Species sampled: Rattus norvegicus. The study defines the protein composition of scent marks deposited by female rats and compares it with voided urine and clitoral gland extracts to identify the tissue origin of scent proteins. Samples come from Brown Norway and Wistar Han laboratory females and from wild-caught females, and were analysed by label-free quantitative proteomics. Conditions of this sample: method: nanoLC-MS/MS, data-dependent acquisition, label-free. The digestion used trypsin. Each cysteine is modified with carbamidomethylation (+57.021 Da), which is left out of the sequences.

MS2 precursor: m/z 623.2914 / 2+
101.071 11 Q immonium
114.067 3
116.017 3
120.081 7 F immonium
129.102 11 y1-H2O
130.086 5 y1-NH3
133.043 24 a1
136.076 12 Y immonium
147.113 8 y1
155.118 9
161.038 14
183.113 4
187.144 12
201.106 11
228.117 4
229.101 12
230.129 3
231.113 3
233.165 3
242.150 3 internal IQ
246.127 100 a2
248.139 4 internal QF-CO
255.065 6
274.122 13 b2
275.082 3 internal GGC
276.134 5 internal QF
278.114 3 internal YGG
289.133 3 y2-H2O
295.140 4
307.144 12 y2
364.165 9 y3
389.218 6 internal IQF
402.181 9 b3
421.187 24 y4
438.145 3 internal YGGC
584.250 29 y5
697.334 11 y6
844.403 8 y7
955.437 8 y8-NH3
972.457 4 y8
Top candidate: CIQFIYGGCK (confident, 99%)
PTMs: only the fixed ones; Formula: C55H84N14O15S2; Calculated mass: 1244.5682 Da; Precursor mass error: +0.0 ppm; Cleavages seen: 8 of 9; Protein: Protein AMBP (Ambp, Q64240); Organism: Rattus norvegicus; Order not shown by the fragments: C1-I2